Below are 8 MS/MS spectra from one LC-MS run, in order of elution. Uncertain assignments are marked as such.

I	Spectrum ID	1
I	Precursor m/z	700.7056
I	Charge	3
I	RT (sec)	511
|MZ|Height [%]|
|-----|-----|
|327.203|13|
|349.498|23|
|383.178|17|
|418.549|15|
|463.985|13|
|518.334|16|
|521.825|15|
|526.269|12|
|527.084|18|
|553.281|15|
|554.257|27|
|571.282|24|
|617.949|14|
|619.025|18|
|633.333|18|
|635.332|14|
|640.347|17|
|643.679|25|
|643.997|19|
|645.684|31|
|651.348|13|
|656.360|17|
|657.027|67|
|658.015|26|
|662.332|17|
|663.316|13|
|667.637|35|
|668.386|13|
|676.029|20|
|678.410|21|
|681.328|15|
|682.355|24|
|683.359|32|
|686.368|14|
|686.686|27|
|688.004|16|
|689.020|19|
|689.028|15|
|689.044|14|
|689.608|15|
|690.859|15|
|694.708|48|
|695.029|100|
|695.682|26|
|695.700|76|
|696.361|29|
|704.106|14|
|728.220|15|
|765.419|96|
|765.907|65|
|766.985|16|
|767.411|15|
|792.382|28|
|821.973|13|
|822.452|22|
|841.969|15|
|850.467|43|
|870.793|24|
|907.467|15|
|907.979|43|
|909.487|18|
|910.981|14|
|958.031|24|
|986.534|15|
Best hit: GAGTNGLPTKGPTEVSDKKKD (0.90)
Explained peaks:
695.029 → parent-17^3+
765.419 → y14^2+
694.708 → parent-18^3+
850.467 → y16^2+
554.257 → b7-17
658.015 → y19^3+
682.355 → b15-17^2+
958.031 → y18^2+
571.282 → b7
518.334 → y4
553.281 → b7-18
690.859 → b15^2+
986.534 → y19^2+
841.969 → y16-17^2+
910.981 → b19-18^2+
327.203 → internal PTK
821.973 → y15^2+

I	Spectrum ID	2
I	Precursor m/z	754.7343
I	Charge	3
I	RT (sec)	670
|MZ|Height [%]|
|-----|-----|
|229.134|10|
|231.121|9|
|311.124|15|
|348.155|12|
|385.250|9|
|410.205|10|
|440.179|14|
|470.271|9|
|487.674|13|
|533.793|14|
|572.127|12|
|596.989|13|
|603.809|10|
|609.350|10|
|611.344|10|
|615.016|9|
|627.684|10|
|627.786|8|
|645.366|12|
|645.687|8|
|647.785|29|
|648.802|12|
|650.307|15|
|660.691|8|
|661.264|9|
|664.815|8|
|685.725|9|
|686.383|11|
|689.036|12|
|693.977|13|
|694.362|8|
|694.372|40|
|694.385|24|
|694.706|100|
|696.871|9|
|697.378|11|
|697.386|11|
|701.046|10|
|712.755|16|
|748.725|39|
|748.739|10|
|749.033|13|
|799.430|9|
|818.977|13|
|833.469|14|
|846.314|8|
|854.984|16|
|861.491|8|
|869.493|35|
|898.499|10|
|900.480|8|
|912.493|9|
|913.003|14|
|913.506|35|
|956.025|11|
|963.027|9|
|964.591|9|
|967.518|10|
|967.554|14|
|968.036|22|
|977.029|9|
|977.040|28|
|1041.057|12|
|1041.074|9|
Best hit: SSATVGPKAPAVGKKASQASQEY (0.90)
Explained peaks:
748.725 → parent-18^3+
311.124 → y2
533.793 → b12^2+
833.469 → b18^2+
1041.057 → b22^2+
967.518 → b11
799.430 → b9
912.493 → b20^2+
900.480 → y18-17^2+

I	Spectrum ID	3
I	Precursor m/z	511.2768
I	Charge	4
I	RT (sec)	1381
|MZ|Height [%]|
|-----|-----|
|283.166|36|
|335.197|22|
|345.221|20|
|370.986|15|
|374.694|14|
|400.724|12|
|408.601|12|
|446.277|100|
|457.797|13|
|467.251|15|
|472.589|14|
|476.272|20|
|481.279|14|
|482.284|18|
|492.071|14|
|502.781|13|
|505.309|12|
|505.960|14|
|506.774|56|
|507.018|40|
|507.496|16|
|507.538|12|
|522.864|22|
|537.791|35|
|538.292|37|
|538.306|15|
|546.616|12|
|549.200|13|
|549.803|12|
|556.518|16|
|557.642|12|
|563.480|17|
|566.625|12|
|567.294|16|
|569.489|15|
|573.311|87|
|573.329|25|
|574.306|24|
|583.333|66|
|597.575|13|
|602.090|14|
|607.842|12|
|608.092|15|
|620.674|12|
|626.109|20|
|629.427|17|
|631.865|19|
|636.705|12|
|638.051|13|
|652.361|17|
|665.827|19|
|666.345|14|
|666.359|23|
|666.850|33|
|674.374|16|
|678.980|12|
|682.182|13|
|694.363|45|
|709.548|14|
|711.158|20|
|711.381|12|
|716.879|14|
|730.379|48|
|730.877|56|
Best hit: ARARVDEYLAWQHTGLR (0.90)
Explained peaks:
446.277 → y4
573.311 → b10^2+
583.333 → y5
730.877 → b12^2+ isotope
506.774 → parent-18^4+
730.379 → b12^2+
694.363 → y6-17
507.018 → parent-17^4+
538.292 → b9^2+ isotope
283.166 → y5-18^2+
537.791 → b9^2+
335.197 → b6^2+
345.221 → y3
652.361 → b6-17
666.345 → b11^2+
566.625 → b14^3+
711.381 → y6

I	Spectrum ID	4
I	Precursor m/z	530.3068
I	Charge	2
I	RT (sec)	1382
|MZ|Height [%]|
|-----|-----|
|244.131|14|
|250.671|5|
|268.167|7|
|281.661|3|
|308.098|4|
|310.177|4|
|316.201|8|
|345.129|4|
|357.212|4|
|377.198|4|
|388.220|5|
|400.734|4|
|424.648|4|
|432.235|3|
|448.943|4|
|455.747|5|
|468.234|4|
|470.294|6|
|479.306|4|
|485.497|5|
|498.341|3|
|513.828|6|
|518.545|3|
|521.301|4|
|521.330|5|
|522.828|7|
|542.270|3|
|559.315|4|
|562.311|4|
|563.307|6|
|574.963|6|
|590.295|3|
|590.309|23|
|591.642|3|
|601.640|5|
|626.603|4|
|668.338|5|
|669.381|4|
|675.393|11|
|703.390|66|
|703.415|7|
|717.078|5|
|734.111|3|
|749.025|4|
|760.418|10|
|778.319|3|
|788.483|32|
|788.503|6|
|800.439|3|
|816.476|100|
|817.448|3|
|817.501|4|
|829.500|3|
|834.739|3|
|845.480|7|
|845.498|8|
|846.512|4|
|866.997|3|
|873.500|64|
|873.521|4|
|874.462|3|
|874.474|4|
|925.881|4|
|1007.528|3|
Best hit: GYRNVIIGPA (0.95)
Explained peaks:
816.476 → b7
703.390 → b6
873.500 → b8
788.483 → a7
590.309 → b5
244.131 → y3
675.393 → a6
845.498 → a8
268.167 → internal IGP
470.294 → y5
562.311 → a5
521.301 → parent-18^2+
377.198 → b3
357.212 → y4

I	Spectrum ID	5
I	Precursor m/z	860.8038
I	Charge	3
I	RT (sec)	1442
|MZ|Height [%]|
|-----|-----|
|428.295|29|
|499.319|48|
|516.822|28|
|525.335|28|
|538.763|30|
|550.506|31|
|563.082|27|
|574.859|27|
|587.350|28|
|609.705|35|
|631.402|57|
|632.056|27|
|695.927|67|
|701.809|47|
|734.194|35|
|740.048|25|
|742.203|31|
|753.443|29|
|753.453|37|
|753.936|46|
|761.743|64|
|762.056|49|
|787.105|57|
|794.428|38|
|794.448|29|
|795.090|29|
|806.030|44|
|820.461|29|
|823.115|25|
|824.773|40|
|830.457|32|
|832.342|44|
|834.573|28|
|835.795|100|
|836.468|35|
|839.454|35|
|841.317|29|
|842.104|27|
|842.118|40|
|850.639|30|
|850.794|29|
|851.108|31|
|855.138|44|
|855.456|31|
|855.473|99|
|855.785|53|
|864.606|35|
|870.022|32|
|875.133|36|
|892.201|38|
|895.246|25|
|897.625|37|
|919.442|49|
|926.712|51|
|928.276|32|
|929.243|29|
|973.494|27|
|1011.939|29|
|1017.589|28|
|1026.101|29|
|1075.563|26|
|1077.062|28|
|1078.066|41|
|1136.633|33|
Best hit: LSVKAKTAHIVLEDGTKMKGYSFG (0.90)
Explained peaks:
855.473 → parent-17^3+ isotope
695.927 → b13^2+
631.402 → b12^2+
499.319 → b5
855.138 → parent-17^3+
753.443 → b14^2+
428.295 → b4
1026.101 → b19^2+
1017.589 → b19-17^2+
525.335 → b10^2+
516.822 → b10-17^2+
1077.062 → y20^2+
574.859 → b11^2+
823.115 → y23^3+

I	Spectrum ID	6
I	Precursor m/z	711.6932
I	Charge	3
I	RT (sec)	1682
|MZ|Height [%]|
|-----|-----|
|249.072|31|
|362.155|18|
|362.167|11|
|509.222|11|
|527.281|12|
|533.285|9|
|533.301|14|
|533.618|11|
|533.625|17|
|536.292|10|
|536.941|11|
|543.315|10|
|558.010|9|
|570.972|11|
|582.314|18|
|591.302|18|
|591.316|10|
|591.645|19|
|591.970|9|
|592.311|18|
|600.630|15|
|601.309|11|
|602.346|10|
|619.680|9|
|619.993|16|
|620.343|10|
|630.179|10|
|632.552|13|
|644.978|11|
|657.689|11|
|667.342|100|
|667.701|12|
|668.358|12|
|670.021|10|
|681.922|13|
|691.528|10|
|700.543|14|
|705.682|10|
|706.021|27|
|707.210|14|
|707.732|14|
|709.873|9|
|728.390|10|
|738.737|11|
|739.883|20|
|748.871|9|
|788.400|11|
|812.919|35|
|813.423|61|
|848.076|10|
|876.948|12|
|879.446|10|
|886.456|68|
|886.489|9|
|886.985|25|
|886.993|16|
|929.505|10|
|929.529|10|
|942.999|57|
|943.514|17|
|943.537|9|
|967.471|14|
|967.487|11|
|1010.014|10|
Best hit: SIKDVEQKKSGNYFFLDD (0.55); else other (0.45)
Explained peaks:
886.456 → b15^2+
813.423 → b14^2+ isotope
942.999 → b16^2+
812.919 → b14^2+
249.072 → y2
362.155 → y3
509.222 → y4
543.315 → b5
705.682 → parent-18^3+

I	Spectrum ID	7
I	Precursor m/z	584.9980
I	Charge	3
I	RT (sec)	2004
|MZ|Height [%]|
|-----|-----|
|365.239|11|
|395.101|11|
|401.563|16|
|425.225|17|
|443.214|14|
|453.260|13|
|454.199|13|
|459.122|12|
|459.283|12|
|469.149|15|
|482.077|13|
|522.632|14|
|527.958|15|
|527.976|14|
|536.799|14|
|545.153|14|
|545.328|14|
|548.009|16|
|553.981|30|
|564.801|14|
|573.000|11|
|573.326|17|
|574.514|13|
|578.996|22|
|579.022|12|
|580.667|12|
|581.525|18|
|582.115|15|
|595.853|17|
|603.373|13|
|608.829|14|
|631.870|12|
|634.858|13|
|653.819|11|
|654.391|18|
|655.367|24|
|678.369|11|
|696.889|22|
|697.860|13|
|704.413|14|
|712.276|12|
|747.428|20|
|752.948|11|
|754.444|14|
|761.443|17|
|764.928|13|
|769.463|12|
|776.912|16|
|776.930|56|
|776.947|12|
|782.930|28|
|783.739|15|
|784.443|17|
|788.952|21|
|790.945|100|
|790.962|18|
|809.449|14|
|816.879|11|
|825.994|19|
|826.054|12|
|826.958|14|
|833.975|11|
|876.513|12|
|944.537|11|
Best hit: TASSVLLHTGQKMPLIG (0.90)
Explained peaks:
790.945 → y15^2+
782.930 → b15^2+
578.996 → parent-18^3+
747.428 → y14^2+
809.449 → b8
944.537 → y9

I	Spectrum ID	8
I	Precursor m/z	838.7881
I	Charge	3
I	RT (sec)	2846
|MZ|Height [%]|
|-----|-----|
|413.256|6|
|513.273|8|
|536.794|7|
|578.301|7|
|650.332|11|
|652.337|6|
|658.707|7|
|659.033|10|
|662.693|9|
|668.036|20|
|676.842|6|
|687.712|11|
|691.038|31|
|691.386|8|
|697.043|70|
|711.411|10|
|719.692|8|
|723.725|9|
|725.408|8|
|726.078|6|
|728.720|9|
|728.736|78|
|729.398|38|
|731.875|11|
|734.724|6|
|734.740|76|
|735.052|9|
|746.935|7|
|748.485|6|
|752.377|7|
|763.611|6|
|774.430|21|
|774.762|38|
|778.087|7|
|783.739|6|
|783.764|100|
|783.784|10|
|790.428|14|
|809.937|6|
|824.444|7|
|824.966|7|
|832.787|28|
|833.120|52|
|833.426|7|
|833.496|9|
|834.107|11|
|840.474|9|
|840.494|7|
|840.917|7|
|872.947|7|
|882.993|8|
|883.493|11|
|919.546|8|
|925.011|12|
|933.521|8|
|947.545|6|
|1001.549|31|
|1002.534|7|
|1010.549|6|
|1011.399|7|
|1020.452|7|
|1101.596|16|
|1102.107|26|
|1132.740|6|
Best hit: SGPRTLVLLDNLNVRDTHSLFF (0.90)
Explained peaks:
833.120 → parent-17^3+
1001.549 → b18^2+
832.787 → parent-18^3+
1102.107 → b20^2+ isotope
1101.596 → b20^2+
650.332 → y5
731.875 → y12^2+
711.411 → b7
513.273 → y4
824.966 → b15^2+
746.935 → b14^2+

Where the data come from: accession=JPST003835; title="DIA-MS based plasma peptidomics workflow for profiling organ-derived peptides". The sample derives from Mus musculus. The study builds a DIA-MS peptidomics workflow for mouse plasma, using organ-derived peptides to make empirical spectral libraries. Peptide extracts from plasma and eleven organs were acquired by DDA and DIA, used to build libraries, and then applied to plasma DIA data. Recorded for this sample: material: liver; extract: endogenous peptide extract. Note that the peptides were measured with no protease digestion. MS/MS acquired on timsTOF HT.